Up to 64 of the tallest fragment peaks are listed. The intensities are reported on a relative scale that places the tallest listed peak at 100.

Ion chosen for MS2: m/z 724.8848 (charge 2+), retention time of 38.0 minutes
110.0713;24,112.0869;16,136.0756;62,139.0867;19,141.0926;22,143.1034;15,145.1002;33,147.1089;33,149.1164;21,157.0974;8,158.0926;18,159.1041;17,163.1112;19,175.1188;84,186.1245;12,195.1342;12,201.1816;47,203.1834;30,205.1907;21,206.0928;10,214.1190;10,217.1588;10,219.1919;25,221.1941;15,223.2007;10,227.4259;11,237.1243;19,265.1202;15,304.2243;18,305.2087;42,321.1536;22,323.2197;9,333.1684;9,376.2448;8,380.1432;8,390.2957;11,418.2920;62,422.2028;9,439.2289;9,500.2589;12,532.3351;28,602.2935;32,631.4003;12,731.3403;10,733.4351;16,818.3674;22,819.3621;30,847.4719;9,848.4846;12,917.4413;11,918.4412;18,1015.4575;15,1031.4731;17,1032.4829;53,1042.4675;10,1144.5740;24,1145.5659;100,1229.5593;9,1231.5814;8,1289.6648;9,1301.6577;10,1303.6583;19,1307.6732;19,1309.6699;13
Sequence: (itraq8)-INVSEYTYR
Confidence: very high, 99%
Modifications: an iTRAQ 8-plex tag on the N-terminus; Chemical formula: C58[13C]7H101N16[15N]O20; Monoisotopic mass: 1447.7614 Da; Share of listed intensity explained: 32%; Neutral mass: 1447.755 Da; Order not shown by the fragments: T7-Y8
Interpreted peaks: 175.1188 y1, 439.2289 y3, 602.2935 y4, 731.3403 y5, 818.3674 y6, 917.4413 y7, 1031.4731 y8, 418.2920 b1, 532.3351 b2, 631.4003 b3, 847.4719 b5, 158.0926 y1-NH3, 321.1536 y2-NH3, 422.2028 y3-NH3, 390.2957 a1, 380.1432 int. SEY, 112.0869 imm(R-NH3), 136.0756 imm(Y)

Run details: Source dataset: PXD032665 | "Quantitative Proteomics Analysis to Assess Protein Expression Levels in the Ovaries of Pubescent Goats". The sample derives from Capra hircus. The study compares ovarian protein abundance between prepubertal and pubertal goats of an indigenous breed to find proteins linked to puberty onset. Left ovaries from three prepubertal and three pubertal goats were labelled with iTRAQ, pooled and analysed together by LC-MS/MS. Sample details: strain: Anhui white goat; material: ovary; itraq mix: prepubertal and pubertal ovaries. The digest was prepared with trypsin. What were the spectra measured on? Q Exactive HF.